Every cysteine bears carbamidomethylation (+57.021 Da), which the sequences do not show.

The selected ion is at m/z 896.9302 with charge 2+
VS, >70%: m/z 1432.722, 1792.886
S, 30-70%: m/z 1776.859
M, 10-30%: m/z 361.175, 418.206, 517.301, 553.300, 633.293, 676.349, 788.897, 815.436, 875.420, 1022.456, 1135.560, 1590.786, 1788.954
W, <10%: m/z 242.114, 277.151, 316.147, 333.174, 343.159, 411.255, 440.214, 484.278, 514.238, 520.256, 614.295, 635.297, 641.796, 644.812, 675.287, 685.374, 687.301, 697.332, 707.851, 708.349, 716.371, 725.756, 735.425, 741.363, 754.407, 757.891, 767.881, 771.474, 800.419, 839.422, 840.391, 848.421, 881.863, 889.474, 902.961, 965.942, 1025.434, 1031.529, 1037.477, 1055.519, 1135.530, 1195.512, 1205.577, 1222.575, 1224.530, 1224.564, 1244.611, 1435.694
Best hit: TTGTPISLM(+15.99)IENTDQR, good
Chemical formula: C73H125N21O29S
Monoisotopic mass: 1791.8673 Da
Error: -11.9 ppm
Explained intensity: 49%
Bond coverage: 9 of 15
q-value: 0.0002
Protein: Chorismate synthase (aroC, B8H3W7)
Taxon: Caulobacter vibrioides
Peak assignments: 418.21 -> y3; 633.29 -> y5; 875.42 -> y7; 1022.46 -> y8; 1135.53 -> y9; 1222.58 -> y10; 1432.72 -> y12; 1590.79 -> y14; 361.18 -> b4; 1031.53 -> b10; 707.85 -> y12-18^2; 708.35 -> y12-17^2; 242.11 -> b3-18; 343.16 -> b4-18; 440.21 -> b5-18; 553.30 -> b6-18; 333.17 -> a4; 1792.89 -> precursor

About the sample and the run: Material from Caulobacter vibrioides NA1000 was analysed. Experimental condition: strain: NA1000; material: whole cells. Digested with trypsin. The data come from timsTOF Pro.